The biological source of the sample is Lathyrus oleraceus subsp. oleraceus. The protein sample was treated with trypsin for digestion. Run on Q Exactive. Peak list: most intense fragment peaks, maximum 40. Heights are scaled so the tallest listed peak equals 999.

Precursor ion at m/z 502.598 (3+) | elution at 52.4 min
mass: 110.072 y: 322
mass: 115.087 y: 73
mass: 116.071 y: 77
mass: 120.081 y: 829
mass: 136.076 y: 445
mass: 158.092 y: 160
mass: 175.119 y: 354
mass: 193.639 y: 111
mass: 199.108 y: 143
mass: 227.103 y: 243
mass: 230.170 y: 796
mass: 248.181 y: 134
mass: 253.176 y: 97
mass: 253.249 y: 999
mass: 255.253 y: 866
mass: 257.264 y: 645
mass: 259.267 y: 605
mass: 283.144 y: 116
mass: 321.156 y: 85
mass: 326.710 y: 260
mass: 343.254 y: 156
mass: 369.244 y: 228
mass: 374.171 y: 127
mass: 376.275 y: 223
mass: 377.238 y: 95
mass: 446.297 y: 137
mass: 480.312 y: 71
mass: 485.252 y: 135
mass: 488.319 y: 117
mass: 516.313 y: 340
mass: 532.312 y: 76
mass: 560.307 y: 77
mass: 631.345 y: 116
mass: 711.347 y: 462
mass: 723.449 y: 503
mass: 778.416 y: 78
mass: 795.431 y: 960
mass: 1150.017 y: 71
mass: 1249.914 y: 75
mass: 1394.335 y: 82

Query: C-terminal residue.
That is arginine (R).

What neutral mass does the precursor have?
Using (m/z − 1.00728) × 3, the mass is 1504.772 Da.

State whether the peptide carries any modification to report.
Yes, this peptide has a TMT 6/10/11-plex tag on the N-terminus.

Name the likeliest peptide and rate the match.
  [+229.1629]-RFFDPEFYR, high

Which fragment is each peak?
ion	m/z
y1	175.12
y3	485.25
y5	711.35
b1 2+	193.64
b4	795.43
y1-NH3	158.09
y2-NH3	321.16
b2-NH3	516.31
b4-NH3	778.42
internal PEF	374.17
immonium F	120.08
immonium Y	136.08
cleaved tag	230.17

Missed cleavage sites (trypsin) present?
Yes, 1: after R1.

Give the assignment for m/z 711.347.
m/z 711.347 is due to y5, that is, the last 5 residues (PEFYR), charge 1+.